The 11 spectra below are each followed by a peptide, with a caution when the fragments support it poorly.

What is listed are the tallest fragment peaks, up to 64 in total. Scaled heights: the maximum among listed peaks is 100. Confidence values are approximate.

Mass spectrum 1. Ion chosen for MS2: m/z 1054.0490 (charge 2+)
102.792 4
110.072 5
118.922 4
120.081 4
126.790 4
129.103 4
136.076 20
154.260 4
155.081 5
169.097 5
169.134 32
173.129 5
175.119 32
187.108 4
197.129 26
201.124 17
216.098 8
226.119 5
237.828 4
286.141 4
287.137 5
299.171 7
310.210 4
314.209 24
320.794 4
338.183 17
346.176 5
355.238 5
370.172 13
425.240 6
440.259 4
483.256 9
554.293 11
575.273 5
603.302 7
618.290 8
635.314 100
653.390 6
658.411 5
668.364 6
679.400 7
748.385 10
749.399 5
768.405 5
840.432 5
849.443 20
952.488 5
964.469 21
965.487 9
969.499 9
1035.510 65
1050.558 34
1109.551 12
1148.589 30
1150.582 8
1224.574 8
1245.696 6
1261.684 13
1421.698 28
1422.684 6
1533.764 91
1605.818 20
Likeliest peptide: TNATIALC(+57.02)LIADTIPAEYR with an M+1 precursor
Probability correct: 0.99
Elemental formula: C92H152N24O30S | Cleavages seen: 13 of 18 | Source protein: Protein kinase domain-containing protein (Tb10.70.6740, Q38CA8)
Peaks accounted for: 136.076 imm Y | 169.097 internal-PA | 175.119 y(1) | 216.098 b(2) | 287.137 b(3) | 338.183 y(2) | 370.172 b(4)-18 | 483.256 b(5)-18 | 554.293 b(6)-18 | 618.290 y(5)-17 | 635.314 y(5) | 668.364 b(7)-17 | 748.385 y(6) | 849.443 y(7) | 964.469 y(8) | 1035.510 y(9) | 1148.589 y(10) | 1261.684 y(11) | 1421.698 y(12) | 1605.818 y(14)

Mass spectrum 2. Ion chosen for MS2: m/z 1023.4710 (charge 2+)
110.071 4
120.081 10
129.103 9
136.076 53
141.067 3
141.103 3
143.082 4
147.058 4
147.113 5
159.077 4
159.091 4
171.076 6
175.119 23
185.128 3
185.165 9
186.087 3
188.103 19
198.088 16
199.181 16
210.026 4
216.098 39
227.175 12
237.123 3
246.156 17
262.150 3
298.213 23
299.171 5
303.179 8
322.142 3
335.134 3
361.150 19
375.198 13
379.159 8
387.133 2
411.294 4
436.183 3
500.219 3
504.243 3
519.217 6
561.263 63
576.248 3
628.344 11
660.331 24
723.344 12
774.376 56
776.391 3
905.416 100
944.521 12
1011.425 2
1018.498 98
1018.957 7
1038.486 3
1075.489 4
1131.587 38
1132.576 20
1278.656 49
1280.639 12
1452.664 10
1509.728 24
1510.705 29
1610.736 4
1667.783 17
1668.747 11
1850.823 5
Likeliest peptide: NTYGTGC(+71.04)FLLMNVGEEAR
Probability correct: 0.75
Peaks accounted for: 120.081 imm F | 136.076 imm Y | 141.067 internal-GT-18 | 159.077 internal-GT | 175.119 y(1) | 188.103 a(2) | 198.088 b(2)-18 | 199.181 internal-LL-28 | 216.098 b(2) | 227.175 internal-LL | 246.156 y(2) | 322.142 internal-TYG | 361.150 b(3)-18 | 375.198 y(3) | 379.159 b(3) | 436.183 b(4) | 504.243 y(4) | 519.217 b(5)-18 | 561.263 y(5) | 576.248 b(6)-18 | 660.331 y(6) | 774.376 y(7) | 905.416 y(8) | 1011.425 b(9)-17 | 1018.498 y(9) | 1131.587 y(10) | 1278.656 y(11) | 1509.728 y(13) | 1667.783 y(15)

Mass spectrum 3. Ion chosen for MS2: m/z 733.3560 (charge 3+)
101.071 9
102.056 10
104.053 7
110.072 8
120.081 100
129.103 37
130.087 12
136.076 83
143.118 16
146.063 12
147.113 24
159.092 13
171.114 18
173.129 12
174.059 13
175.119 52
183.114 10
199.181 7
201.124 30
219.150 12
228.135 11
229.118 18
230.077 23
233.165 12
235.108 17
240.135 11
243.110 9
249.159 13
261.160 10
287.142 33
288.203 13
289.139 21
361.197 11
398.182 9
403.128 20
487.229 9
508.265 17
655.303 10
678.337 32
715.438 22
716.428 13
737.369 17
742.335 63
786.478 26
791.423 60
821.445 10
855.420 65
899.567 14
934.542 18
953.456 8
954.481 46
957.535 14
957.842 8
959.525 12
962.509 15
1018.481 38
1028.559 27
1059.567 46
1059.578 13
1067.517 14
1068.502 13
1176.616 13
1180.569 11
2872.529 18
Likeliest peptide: KW(+31.99)FSPFGANLYLSM(+15.99)FWR
Probability correct: 0.80
Peaks accounted for: 104.053 imm M | 120.081 imm F | 136.076 imm Y | 159.092 imm W | 175.119 y(1) | 243.110 internal-GAN | 361.197 y(2) | 487.229 internal-PFGAN | 508.265 y(3) | 655.303 y(4) | 678.337 b(5) | 742.335 y(5) | 791.423 y(6)-64 | 855.420 y(6) | 953.456 b(8) | 954.481 y(7)-64 | 1018.481 y(7) | 1180.569 b(10)

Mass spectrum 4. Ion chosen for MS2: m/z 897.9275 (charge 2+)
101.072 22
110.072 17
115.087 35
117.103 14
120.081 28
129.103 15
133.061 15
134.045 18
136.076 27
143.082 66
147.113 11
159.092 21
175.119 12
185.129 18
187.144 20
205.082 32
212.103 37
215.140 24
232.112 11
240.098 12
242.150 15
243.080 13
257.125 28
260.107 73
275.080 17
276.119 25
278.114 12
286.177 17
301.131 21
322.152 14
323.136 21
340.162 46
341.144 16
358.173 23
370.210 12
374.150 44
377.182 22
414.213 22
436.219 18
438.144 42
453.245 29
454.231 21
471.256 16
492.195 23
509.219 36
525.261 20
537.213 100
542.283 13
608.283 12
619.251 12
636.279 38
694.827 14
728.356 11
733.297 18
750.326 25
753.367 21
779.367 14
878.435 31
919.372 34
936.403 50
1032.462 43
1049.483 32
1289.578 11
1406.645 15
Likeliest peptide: VC(+57.02)NYVNWIQQTIAAN(+0.98)
Probability correct: 0.95
Elemental formula: C79H119N21O25S | Cleavages seen: 11 of 14 | Source protein: Trypsin (P00761)
Peaks accounted for: 101.072 imm Q | 134.045 y(1) | 136.076 imm Y | 159.092 imm W | 205.082 y(2) | 232.112 a(2) | 260.107 b(2) | 276.119 y(3) | 286.177 internal-TIA | 340.162 internal-QQT-18 | 358.173 internal-QQT | 370.210 internal-IQQ | 374.150 b(3) | 377.182 internal-NYV | 414.213 internal-NWI | 438.144 internal-C(+57.02)NY | 471.256 internal-IQQT | 509.219 a(4) | 537.213 b(4) | 608.283 a(5) | 619.251 b(5)-17 | 636.279 b(5) | 728.356 y(7)-18 | 733.297 b(6)-17 | 750.326 b(6) | 919.372 b(7)-17 | 936.403 b(7) | 1032.462 b(8)-17 | 1049.483 b(8) | 1406.645 b(11)

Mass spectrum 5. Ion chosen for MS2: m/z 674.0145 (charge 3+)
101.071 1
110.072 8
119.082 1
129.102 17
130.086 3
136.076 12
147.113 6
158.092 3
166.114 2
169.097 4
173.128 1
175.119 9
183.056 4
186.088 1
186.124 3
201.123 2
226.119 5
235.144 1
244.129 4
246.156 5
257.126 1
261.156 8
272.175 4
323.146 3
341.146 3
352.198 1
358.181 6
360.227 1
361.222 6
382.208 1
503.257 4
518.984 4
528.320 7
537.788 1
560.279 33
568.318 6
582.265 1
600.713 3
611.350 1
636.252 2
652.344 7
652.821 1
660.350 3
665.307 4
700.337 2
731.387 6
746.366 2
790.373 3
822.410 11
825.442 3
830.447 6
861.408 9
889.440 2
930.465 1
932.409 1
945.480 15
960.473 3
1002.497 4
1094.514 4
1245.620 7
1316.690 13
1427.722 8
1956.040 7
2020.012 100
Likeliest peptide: SNRPIYVDGKDVM(+15.99)PAVNK with an M+1 precursor
Probability correct: 0.99
Elemental formula: C87H143N25O28S | Cleavages seen: 12 of 17
Peaks accounted for: 129.102 y(1)-18 | 130.086 y(1)-17 | 136.076 imm Y | 147.113 y(1) | 244.129 y(2)-17 | 261.156 y(2) | 358.181 b(3) | 360.227 y(3) | 382.208 internal-PAVN | 528.320 y(5) | 537.788 y(10)(2+) | 568.318 b(5) | 611.350 y(6)-64 | 731.387 b(6) | 746.366 b(13)(2+) | 822.410 y(15)-18(2+) | 825.442 y(8)-64 | 830.447 b(7) | 889.440 y(8) | 945.480 b(8) | 1002.497 b(9) | 1245.620 b(11) | 1427.722 b(13)-64

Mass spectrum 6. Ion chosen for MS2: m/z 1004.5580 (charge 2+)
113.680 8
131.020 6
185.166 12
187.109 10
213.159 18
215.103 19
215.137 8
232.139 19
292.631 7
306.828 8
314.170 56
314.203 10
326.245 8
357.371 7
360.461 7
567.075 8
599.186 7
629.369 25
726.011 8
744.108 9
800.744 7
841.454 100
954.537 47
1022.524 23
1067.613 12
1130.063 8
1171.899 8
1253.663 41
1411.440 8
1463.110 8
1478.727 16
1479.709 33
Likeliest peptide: VIILDEADALLPDAQAALR with an M+1 precursor
Probability correct: 0.90
Elemental formula: C89H151N23O29 | Cleavages seen: 7 of 18 | Source protein: Replication factor C, subunit 2, putative (Tb06.4F7.530, Q585Y7)
Peaks accounted for: 185.166 a(2) | 213.159 b(2) | 326.245 b(3) | 629.369 y(6) | 841.454 y(8) | 954.537 y(9) | 1067.613 y(10) | 1253.663 y(12)

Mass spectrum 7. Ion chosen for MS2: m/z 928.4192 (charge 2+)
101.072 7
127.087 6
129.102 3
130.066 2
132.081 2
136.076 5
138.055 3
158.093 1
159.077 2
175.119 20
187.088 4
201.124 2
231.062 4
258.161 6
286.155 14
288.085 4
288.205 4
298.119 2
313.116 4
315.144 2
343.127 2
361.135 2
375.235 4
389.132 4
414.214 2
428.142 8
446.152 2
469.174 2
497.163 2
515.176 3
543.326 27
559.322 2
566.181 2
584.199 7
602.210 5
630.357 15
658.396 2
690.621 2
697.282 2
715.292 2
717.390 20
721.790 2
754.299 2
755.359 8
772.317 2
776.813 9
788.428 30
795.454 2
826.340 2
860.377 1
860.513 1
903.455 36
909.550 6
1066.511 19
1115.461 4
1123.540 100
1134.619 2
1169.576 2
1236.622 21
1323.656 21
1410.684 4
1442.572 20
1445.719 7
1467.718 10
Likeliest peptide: DDGTGSSLGYDASSPASLR
Probability correct: 0.99
Elemental formula: C75H118N22O33 | Cleavages seen: 16 of 18 | Source protein: Kinesin-like protein (Tb10.61.1750, Q388B7) | Specificity: one end was not made by the enzyme
Peaks accounted for: 136.076 imm Y | 158.093 y(1)-17 | 159.077 internal-GT | 175.119 y(1) | 201.124 internal-SL | 231.062 b(2) | 288.085 b(3) | 288.205 y(2) | 361.135 a(4) | 375.235 y(3) | 389.132 b(4) | 428.142 b(5)-18 | 446.152 b(5) | 515.176 b(6)-18 | 543.326 y(5) | 602.210 b(7)-18 | 630.357 y(6) | 715.292 b(8)-18 | 717.390 y(7) | 772.317 b(9)-18 | 788.428 y(8) | 903.455 y(9) | 1066.511 y(10) | 1123.540 y(11) | 1236.622 y(12) | 1323.656 y(13) | 1410.684 y(14) | 1467.718 y(15)

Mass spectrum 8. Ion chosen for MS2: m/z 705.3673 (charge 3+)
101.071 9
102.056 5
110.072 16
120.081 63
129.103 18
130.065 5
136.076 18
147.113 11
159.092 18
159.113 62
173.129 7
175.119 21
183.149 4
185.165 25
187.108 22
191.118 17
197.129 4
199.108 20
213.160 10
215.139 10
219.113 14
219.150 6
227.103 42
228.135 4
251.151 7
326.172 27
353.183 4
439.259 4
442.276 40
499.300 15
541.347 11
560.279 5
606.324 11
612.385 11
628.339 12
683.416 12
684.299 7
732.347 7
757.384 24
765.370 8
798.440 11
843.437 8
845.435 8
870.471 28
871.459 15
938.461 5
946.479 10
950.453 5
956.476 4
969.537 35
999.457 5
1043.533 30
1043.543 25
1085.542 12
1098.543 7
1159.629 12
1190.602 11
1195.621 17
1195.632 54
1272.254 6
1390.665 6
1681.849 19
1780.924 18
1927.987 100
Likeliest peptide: SVFVDRPLN(+0.98)GTEDAAVPGLR
Probability correct: 0.85
Runners-up: SVFVDR(+0.98)PLNGTEDAAVPGLR 0.05
Same sequence; the site is what is uncertain.
Elemental formula: C92H148N26O31 | Cleavages seen: 10 of 19 | Source protein: Uncharacterized protein (Tb10.70.1030, Q38B16)
Peaks accounted for for the leading candidate: 102.056 imm E | 120.081 imm F | 159.113 a(2) | 175.119 y(1) | 187.108 b(2) | 326.172 internal-PLN(+0.98) | 442.276 y(4) | 541.347 y(5) | 612.385 y(6) | 683.416 y(7) | 798.440 y(8) | 1085.542 y(11) | 1681.849 y(16) | 1780.924 y(17) | 1927.987 y(18)

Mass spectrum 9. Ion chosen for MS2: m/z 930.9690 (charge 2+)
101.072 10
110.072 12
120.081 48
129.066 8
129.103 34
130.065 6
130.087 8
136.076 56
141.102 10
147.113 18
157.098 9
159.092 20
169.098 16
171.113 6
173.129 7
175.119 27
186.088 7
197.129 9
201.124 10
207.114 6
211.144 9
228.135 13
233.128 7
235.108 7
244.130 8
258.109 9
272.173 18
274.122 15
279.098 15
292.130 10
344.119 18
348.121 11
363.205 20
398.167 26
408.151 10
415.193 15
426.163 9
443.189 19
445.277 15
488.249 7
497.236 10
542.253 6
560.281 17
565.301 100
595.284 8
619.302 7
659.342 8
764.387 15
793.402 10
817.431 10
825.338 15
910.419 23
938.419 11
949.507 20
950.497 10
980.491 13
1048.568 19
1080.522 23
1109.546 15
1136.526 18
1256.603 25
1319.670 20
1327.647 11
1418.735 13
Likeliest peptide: FSGVAAAFEYDASVVQAK with an M+1 precursor
Probability correct: 0.90
Elemental formula: C85H126N20O27 | Cleavages seen: 9 of 17 | Source protein: Uncharacterized protein (Tb10.6k15.0690, Q38A10)
Peaks accounted for: 101.072 imm Q | 120.081 imm F | 129.103 y(1)-18 | 130.087 y(1)-17 | 136.076 imm Y | 147.113 y(1) | 201.124 y(2)-17 | 207.114 a(2) | 228.135 internal-GVA | 235.108 b(2) | 244.130 internal-SGV | 274.122 b(3)-18 | 292.130 b(3) | 445.277 y(4) | 817.431 y(8) | 980.491 y(9) | 1109.546 y(10) | 1256.603 y(11) | 1327.647 y(12)

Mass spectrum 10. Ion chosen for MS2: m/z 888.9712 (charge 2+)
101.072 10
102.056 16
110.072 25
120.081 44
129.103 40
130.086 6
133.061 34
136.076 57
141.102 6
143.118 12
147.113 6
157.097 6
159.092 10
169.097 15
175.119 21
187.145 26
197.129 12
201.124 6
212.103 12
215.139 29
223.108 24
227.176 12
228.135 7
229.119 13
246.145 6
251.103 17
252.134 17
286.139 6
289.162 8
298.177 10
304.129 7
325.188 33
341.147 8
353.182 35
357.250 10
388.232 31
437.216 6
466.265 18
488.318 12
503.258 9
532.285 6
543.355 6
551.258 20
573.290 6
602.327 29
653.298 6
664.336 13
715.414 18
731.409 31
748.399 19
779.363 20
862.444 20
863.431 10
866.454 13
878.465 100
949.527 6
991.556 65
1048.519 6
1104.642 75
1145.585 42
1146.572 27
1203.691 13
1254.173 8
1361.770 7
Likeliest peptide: SYYGTVLLYLVDVGGR with an M+2 precursor
Probability correct: 0.99
Elemental formula: C83H127N19O24 | Cleavages seen: 11 of 15 | Source protein: Translation initiation factor beta propellor-like domain-containing protein (Tb05.6E7.90, Q57UC1)
Peaks accounted for: 136.076 imm Y | 175.119 y(1) | 223.108 a(2) | 251.103 b(2) | 289.162 y(3) | 388.232 y(4) | 503.258 y(5) | 602.327 y(6) | 653.298 b(6)-18 | 715.414 y(7) | 878.465 y(8) | 991.556 y(9) | 1104.642 y(10) | 1361.770 y(13)

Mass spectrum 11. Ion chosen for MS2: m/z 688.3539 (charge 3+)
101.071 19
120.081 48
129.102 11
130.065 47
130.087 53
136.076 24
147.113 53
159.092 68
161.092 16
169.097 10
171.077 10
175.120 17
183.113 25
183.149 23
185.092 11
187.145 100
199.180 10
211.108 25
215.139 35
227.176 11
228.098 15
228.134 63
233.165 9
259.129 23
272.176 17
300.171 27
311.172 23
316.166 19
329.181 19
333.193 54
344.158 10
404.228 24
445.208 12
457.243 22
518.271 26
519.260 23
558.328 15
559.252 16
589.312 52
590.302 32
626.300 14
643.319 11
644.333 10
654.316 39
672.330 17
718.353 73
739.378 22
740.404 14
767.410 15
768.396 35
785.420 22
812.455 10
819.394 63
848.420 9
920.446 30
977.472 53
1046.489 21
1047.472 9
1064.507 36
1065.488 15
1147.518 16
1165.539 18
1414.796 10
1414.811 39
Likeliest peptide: QVTTISPVTASGASVGDSAGTR with an M+1 precursor
Probability correct: 0.85
Elemental formula: C84H144N26O34 | Cleavages seen: 8 of 21 | Source protein: Leishmanolysin-like peptidase (Tb11.0360, Q4FKH2)
Peaks accounted for: 101.071 a(1) | 175.120 y(1) | 211.108 b(2)-17 | 228.134 b(2) | 311.172 b(3)-18 | 316.166 y(3)-17 | 329.181 b(3) | 333.193 y(3) | 404.228 y(4) | 920.446 y(10) | 977.472 y(11) | 1046.489 y(12)-18 | 1047.472 y(12)-17 | 1064.507 y(12)

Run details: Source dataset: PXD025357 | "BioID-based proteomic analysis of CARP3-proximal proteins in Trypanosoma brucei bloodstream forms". Source species: Trypanosoma brucei. Protease: trypsin. What were the spectra measured on? Q Exactive. Peaks come from MaxQuant's processed lists, in which most multiply charged fragments are given as 1+.